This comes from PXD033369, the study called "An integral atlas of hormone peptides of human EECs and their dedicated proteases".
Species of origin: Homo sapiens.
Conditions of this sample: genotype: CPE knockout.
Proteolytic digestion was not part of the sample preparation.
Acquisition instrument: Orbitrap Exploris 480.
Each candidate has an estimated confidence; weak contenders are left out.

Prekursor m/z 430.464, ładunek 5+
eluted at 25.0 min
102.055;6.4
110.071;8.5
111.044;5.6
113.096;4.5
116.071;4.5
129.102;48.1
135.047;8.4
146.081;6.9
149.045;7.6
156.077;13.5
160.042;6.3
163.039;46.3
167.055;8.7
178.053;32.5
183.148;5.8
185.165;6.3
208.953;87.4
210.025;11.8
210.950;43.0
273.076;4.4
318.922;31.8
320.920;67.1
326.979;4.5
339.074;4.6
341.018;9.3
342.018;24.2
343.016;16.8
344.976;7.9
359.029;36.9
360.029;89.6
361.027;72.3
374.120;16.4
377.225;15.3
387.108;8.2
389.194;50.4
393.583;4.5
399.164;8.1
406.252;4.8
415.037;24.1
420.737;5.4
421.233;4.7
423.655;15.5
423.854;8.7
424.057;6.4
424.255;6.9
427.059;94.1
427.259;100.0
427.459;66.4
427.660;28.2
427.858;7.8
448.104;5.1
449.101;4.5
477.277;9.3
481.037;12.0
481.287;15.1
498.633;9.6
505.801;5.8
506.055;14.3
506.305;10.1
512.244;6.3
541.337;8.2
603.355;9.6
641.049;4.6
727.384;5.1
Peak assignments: 156.077 y1+ +H, 399.164 y3+ +EN, 512.244 y4+ +I, 727.384 y6+ +SK, 420.737 y7++ +I, 477.277 y8++ +I, 498.633 y13+++, 541.337 y14+++ +K, 603.355 y16+++ +GE, 641.049 y17+++ +L, 427.059 p-NH3^5, 102.055 imm E, 110.071 imm H, 427.259 p-NH3^5 13C, 427.459 p-NH3^5 13C2, 427.660 p-NH3^5 13C3
Rank 1: KVLGEKGKNIKIISKIENH (90%)
Modifications: none; Molecular formula: C96H170N28O27; Share of listed intensity explained: 29%; Source protein: Pyruvate kinase PKM (PKM, P14618); Location: 256-274; Neutral mass: 2147.284 Da; Residues whose order the peaks leave open: K1-V2, G4-E5, G7-K11, S14-K15, E17-N18